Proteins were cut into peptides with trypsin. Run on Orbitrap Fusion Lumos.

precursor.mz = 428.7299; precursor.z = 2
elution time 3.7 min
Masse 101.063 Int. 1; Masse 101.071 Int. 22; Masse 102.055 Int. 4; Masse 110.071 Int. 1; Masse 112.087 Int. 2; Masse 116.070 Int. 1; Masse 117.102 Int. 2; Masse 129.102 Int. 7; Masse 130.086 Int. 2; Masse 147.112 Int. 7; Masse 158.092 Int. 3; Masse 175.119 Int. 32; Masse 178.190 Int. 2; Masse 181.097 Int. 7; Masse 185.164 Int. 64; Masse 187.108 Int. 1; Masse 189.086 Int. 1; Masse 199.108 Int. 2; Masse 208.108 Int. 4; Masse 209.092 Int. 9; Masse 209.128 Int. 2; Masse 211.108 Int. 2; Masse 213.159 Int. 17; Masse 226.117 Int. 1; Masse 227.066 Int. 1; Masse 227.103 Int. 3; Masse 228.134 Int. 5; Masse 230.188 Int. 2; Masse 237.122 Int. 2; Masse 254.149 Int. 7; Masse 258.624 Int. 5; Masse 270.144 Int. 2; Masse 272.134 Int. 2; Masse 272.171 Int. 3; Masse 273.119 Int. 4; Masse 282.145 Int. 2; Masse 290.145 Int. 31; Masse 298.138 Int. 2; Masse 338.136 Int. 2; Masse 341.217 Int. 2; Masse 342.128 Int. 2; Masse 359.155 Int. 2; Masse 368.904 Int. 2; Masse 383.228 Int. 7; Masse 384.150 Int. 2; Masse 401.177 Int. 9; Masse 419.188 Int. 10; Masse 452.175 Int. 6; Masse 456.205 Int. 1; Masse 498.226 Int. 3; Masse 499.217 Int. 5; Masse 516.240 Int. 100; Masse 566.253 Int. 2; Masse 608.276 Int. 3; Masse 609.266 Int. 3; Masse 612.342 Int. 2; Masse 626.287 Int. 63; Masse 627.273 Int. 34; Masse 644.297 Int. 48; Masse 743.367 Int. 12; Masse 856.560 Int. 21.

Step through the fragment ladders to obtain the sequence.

For the precursor at m/z 428.7299 in charge state 2+, the neutral mass is 855.445 Da.

y series from the C-terminal end, starting value H2O + H+ (19.018):
y1 175.119: +156.101 = R
y2 290.145: +115.026 = D
y3 419.188: +129.043 = E
y4 516.240: +97.052 = P
y5 644.297: +128.057 = Q
y6 743.367: +99.070 = V
Interval from the last y ion to the full peptide (MH+): 113.09 = L/I

b ions read from the N-terminal end; the starting point is a proton (1.007):
b2 213.159: +212.152 = a gap that could be L/I + V
b3 341.217: +128.058 = Q

The spectrum is assigned to LVQPEDR, calculated mass 855.445 Da. The mass differences alone cannot distinguish L from I.

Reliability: secure
Labelled peaks:
101.07	imm. Q
102.06	imm. E
112.09	imm. R-NH3
158.09	y1-NH3+
175.12	y1+
185.16	a2+
199.11	PE-CO internal
209.09	PE-H2O internal
213.16	b2+
226.12	QP internal
227.10	PE internal
228.13	VQ internal
258.62	y4++
272.13	y2-H2O+
273.12	y2-NH3+
290.15	y2+
341.22	b3+
342.13	PED internal
401.18	y3-H2O+
419.19	y3+
498.23	y4-H2O+
499.22	y4-NH3+
516.24	y4+
626.29	y5-H2O+
627.27	y5-NH3+
644.30	y5+
743.37	y6+